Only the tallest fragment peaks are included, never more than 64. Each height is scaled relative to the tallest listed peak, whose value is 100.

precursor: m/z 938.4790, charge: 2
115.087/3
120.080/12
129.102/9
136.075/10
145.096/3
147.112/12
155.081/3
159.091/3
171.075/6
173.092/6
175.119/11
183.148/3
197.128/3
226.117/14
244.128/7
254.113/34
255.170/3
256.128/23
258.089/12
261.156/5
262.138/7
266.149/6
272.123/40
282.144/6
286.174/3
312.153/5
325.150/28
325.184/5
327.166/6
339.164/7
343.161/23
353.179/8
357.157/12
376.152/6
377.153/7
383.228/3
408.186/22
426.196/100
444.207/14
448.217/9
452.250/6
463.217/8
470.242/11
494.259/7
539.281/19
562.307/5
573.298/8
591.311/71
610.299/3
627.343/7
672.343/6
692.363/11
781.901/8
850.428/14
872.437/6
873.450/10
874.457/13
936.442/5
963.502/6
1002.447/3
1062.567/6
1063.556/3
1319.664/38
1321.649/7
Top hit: (ac)-GATATLPC(cam)VLGTTPPSYK (confidence 0.99)
Molecular formula: C83H134N20O27S
Calculated mass: 1874.9448 Da
Precursor mass error: -0.7 ppm
Explained intensity: 67%
Protein: Hyaluronan and proteoglycan link protein 2 (HAPLN2, Q9GZV7)
Precursor neutral mass: 1874.943 Da
Fragment annotation:
115.087/3 ?
120.080/12 ?
129.102/9 y1-H2O
136.075/10 imm. Y
145.096/3 internal-AT-CO
147.112/12 y1
155.081/3 internal-AT-H2O
159.091/3 ?
171.075/6 b2
173.092/6 internal-AT
175.119/11 ?
183.148/3 ?
197.128/3 ?
226.117/14 ?
244.128/7 a3
254.113/34 b3-H2O
255.170/3 ?
256.128/23 ?
258.089/12 internal-PC(cam)
261.156/5 ?
262.138/7 ?
266.149/6 ?
272.123/40 b3
282.144/6 internal-PPS
286.174/3 internal-ATL
312.153/5 ?
325.150/28 b4-H2O
325.184/5 ?
327.166/6 ?
339.164/7 ?
343.161/23 b4
353.179/8 ?
357.157/12 internal-PC(cam)V
376.152/6 ?
377.153/7 ?
383.228/3 internal-ATLP
408.186/22 ?
426.196/100 b5-H2O
444.207/14 b5
448.217/9 ?
452.250/6 ?
463.217/8 ?
470.242/11 internal-LPC(cam)V
494.259/7 y4
539.281/19 b6-H2O
562.307/5 ?
573.298/8 y5-H2O
591.311/71 y5
610.299/3 ?
627.343/7 ?
672.343/6 ?
692.363/11 y6
781.901/8 ?
850.428/14 y8
872.437/6 ?
873.450/10 ?
874.457/13 ?
936.442/5 ?
963.502/6 y9
1002.447/3 ?
1062.567/6 y10
1063.556/3 ?
1319.664/38 y12
1321.649/7 ?

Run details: Biological source: Homo sapiens. Brain homogenized in SDS buffer, ultracentrifuged; pellet solubilized in formic acid; reduced, alkylated, trypsin digested; ERLIC (amine column) fractionation into ~26 fractions; nano C18 LC on Q Exactive, data-dependent HCD top10. Sample conditions: run type: fraction series; material: post-mortem brain tissue; clinical group: dementia; fraction: ERLIC fraction 08. The proteins underwent trypsin digestion. Fragment ions were generated by HCD.